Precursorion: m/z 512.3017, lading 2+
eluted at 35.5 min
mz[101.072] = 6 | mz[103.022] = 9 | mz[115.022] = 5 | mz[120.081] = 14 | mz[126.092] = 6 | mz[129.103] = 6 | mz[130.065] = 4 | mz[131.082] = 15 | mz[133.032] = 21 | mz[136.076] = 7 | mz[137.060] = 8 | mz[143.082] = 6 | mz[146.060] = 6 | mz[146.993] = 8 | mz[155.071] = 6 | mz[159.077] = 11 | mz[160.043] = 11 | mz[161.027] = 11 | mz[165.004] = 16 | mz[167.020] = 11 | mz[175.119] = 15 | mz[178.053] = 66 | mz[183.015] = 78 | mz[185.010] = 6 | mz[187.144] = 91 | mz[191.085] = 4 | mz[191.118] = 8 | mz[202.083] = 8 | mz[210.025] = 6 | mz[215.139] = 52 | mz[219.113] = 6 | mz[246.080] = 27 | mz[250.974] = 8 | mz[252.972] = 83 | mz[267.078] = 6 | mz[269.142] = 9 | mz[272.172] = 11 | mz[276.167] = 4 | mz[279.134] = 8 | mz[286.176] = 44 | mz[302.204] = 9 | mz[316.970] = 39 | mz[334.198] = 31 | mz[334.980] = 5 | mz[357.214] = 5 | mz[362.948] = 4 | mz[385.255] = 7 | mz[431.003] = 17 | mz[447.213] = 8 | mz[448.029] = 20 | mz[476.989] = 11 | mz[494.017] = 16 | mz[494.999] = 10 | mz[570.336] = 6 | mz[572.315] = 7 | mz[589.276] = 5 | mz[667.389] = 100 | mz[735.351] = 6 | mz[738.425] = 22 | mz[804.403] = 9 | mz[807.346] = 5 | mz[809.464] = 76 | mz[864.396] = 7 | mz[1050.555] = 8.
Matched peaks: y1 +R (175.119); y3 +PL (385.255); y5 +GQ (570.336); y6 +P (667.389); y6^2+ (334.198); y7 +A (738.425); y8 +A (809.464); b2 +TL (215.139); b3 +A (286.176); b4 +A (357.214); a2 (187.144); imm(Q) (101.072)
Match: TLAAPGQPLR
Reliability: 0.99
Mods: none
Elemental formula: C45H78N14O13
Calculated monoisotopic mass: 1022.5873 Da
Error: +1.5 ppm
Bonds covered: 6 of 9
Source protein: CCAAT/enhancer-binding protein epsilon (CEBPE, Q15744)
Residues: 158-167
Species: Homo sapiens
Neutral mass: 1022.589 Da
Stretches of unproven order: T1-L2, G6-Q7, P8-L9

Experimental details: In terms of species, the sample is from Homo sapiens. Conditions of this sample: strain: NB4; material: cells; extract: neutravidin pulldown of biotinylated proteins; method: BioID, label-free DDA, Q Exactive HF-X. The proteins had been digested by trypsin. Spectra were acquired by HCD fragmentation.